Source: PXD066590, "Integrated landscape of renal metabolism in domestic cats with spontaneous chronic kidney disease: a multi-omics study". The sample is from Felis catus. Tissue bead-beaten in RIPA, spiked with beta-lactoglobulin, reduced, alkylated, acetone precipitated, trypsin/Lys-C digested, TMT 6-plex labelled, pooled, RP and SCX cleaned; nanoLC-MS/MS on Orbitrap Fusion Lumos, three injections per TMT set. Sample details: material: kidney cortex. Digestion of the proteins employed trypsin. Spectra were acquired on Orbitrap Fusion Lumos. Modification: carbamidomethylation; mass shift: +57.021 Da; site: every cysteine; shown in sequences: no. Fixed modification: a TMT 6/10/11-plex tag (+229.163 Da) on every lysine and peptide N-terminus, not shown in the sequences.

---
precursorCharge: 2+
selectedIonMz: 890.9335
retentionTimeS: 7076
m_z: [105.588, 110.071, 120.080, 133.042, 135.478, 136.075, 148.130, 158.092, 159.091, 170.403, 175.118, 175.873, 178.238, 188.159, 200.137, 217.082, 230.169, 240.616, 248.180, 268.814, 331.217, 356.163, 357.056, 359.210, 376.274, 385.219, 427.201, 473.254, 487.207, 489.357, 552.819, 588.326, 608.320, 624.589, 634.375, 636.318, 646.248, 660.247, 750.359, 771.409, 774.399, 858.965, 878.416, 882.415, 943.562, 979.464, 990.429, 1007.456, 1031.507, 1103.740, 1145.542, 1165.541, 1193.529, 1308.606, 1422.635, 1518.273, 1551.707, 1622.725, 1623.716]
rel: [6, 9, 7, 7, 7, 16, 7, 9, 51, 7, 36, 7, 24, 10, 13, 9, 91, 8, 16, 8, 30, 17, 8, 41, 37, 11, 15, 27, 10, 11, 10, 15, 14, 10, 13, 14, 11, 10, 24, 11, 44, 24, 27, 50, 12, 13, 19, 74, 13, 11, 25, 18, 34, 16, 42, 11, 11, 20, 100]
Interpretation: ENYNQEWWNLR
P(correct): 0.99
Mods: only the fixed ones | Theoretical neutral mass: 1779.8532 Da | Precursor mass error: -0.4 ppm | Explained intensity: 61% | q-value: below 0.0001 | Protein: Angiotensin-converting enzyme (ACE, A0ABI7Z7Y4) | Protein positions: 1094-1104 | Species: Felis catus | Neutral mass: 1779.852 Da | Residues the ladder does not order: W8-L10
Matched peaks:
mz,ion
175.118,y1
588.326,y4
774.399,y5
1031.507,y7
1145.542,y8
1308.606,y9
1422.635,y10
359.210,b1
473.254,b2
636.318,b3
750.359,b4
878.416,b5
1007.456,b6
1193.529,b7
158.092,y1-NH3
385.219,y3-NH3
990.429,b6-NH3
331.217,a1
608.320,a3
979.464,a6
1165.541,a7
882.415,precursor-NH3^2+
487.207,internal WWN
136.075,immonium Y
159.091,immonium W
230.169,tag ion